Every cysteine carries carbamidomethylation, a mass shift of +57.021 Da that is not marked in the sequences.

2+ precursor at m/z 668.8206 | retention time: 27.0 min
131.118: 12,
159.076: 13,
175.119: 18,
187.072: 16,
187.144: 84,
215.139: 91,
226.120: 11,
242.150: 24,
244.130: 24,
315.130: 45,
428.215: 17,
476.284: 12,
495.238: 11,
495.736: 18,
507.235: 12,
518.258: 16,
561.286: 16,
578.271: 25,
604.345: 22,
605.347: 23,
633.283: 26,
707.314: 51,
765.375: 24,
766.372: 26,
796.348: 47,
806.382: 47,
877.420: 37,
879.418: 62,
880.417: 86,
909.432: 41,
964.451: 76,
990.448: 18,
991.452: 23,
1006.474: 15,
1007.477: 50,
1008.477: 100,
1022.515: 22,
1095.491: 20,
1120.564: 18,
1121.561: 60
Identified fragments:
m/z 518.258: y5
m/z 633.283: y6 +N(+0.98)
m/z 796.348: y7 +Y
m/z 909.432: y8 +L
m/z 1022.515: y9 +I
m/z 187.072: b2 +DA
m/z 315.130: b3 +Q
m/z 428.215: b4 +I
m/z 244.130: y2-NH3
m/z 159.076: a2
Putative IDs:
1) DAQILYN(+0.98)AGENK: very strong, 98%
Modified residues: deamidation on N7
Theoretical neutral mass: 1335.6307 Da
Bond coverage: 6 of 11
Residues whose order the peaks leave open: D1-A2, A8-K12

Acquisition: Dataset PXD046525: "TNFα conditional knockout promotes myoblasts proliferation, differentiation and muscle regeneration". The biological material was derived from Mus musculus. Nuclear/cytoplasmic protein kit extraction, sonication, acetone precipitation, trypsin digestion, DTT/IAA; nanoLC (EASY-nLC 1200, 25 cm C18, 90 min gradient) on Orbitrap Exploris 480 with FAIMS (-45/-65 V), DDA top-25 HCD. Conditions of this sample: material: primary myoblasts; genotype: floxed control (Tnf flox); time: 2 days differentiation; extract: cytoplasmic protein fraction. The proteins had been digested by trypsin. Tandem mass spectra were obtained on Orbitrap Exploris 480 by means of HCD fragmentation.